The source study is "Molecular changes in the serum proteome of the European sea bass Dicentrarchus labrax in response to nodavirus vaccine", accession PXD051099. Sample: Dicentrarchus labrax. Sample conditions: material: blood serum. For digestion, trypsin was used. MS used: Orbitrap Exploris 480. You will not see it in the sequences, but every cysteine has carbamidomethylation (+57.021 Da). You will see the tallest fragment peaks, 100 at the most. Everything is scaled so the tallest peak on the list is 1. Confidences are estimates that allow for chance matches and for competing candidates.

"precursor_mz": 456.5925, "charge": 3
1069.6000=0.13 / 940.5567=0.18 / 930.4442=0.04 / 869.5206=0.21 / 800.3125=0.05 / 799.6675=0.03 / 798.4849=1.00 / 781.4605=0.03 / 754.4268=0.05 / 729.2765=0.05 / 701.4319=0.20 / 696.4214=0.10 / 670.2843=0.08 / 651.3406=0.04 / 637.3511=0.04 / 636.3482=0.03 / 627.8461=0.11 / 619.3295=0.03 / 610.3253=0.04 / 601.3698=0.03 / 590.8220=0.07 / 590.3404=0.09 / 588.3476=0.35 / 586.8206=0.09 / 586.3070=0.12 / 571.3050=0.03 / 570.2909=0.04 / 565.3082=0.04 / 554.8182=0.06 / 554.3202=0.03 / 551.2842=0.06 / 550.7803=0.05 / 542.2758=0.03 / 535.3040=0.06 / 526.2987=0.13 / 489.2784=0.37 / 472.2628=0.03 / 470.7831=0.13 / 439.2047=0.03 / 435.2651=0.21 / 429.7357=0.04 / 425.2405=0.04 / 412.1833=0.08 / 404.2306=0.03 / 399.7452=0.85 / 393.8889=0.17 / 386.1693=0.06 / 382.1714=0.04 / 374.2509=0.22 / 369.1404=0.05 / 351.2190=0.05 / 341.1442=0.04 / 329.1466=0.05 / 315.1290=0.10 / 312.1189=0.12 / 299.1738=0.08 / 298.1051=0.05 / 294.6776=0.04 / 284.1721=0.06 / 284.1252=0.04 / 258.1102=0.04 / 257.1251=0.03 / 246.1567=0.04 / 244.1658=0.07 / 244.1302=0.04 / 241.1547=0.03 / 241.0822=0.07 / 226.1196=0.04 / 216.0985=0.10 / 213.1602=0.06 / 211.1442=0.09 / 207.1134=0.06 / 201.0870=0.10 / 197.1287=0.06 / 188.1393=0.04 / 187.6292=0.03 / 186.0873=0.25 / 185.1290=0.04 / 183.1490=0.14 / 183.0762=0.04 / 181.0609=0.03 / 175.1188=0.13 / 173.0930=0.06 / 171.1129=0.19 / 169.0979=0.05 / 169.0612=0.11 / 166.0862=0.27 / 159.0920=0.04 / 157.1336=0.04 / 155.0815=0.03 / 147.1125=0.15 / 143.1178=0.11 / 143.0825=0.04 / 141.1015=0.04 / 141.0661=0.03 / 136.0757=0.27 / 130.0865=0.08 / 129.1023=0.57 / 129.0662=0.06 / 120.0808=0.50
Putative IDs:
1) LGQEAAPLVDKAR (very strong)
Modifications: none | Chemical formula: C59H102N18O19 | Explained intensity: 57% | Species: Dicentrarchus labrax | Precursor neutral mass: 1366.756 Da | Stretches of unproven order: none
What each peak is:
  798.4849 y7
  399.7452 y7(2+)
  489.2784 y4
  588.3476 y5
  186.0873 int GQ
  374.2509 y3
  435.2651 y8(2+)
  869.5206 y8
  701.4319 y6
  171.1129 b2
  940.5567 y9
  183.1490 int PL-CO
  470.7831 y9(2+)
  175.1188 y1
  1069.6000 y10
  526.2987 y10-H2O(2+)
  627.8461 y12(2+)
  143.1178 a2
  315.1290 int GQE
  201.0870 int EA
  211.1442 int PL
  299.1738 b3
  590.8220 y11-NH3(2+)
  213.1602 int LV
  386.1693 int GQEA
  535.3040 y10(2+)
  173.0930 int EA-CO
  351.2190 y6(2+)
  169.0979 int AP
  329.1466 int QEA
  258.1102 int QE
  294.6776 y5(2+)
  246.1567 y2
  570.2909 b6
  183.0762 int EA-H2O
  141.1015 int AP-CO
  143.0825 int AA
  425.2405 int PLVD
  244.1302 int DK
  619.3295 y12-NH3(2+)
  781.4605 y7-NH3
  187.6292 y3(2+)